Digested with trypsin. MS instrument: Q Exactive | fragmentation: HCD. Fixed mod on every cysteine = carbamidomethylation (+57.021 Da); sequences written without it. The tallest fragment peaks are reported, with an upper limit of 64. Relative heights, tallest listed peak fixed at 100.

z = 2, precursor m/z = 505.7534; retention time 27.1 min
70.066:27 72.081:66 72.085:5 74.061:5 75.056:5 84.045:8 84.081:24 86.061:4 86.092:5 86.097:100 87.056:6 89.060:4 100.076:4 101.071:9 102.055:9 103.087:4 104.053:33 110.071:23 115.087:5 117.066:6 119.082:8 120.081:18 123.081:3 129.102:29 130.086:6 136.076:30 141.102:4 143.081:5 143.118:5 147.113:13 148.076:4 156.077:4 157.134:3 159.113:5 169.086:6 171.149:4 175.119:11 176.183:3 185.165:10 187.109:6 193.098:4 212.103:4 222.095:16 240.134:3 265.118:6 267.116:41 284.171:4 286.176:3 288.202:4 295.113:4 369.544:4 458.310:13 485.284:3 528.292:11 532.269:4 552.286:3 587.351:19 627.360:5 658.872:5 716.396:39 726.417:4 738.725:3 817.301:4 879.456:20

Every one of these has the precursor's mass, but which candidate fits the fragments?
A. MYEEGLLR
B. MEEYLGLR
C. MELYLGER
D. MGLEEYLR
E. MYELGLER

A, MYEEGLLR.

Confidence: secure, 99%
Labelled peaks: 86.097 [imm L/I], 267.116 [a2], 716.396 [y6], 104.053 [imm M], 136.076 [imm Y], 879.456 [y7], 587.351 [y5], 458.310 [y4], 175.119 [y1], 102.055 [imm E], 84.045 [imm E-H2O], 288.202 [y2], 295.113 [b2]